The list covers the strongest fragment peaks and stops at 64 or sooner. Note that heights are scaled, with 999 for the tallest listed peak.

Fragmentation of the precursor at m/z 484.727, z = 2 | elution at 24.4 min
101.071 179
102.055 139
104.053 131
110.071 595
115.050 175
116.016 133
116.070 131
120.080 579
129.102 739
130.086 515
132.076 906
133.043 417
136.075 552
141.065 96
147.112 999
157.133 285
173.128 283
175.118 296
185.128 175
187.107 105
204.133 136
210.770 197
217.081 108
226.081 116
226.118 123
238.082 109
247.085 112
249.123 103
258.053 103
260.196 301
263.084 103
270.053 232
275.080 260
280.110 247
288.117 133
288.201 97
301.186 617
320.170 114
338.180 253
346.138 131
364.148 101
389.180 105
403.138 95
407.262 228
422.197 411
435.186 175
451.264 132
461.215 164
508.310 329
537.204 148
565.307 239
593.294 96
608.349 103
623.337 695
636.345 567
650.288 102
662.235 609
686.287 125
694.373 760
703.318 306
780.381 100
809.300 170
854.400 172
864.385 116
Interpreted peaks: 147.112 [y1+], 260.196 [y2+], 407.262 [y3+], 508.310 [y4+], 623.337 [y5+], 694.373 [y6+], 854.400 [y7+], 275.080 [b2+], 129.102 [y1-H2O+], 130.086 [y1-NH3+], 258.053 [b2-NH3+], 247.085 [a2+], 288.117 [int(ADT)], 346.138 [int(DTF-H2O)], 364.148 [int(DTF)], 435.186 [int(ADTF)], 120.080 [Imm-F], 133.043 [Imm-C(cam)]
Leading candidate: NC[Carbamidomethyl]ADTFIK
Reliability: 99%
Modifications: carbamidomethylation on C2; Matched intensity: 40%; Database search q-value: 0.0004; Neutral mass: 967.439 Da; Order not fixed by the main ion series: none

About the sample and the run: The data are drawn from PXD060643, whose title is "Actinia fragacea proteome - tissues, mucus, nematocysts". Species sampled: Actinia fragacea. Recorded for this sample: extract: SDT buffer protein extract, trypsin digest. Digestion was done with trypsin. The spectra come from Q Exactive HF, and fragmentation was by HCD.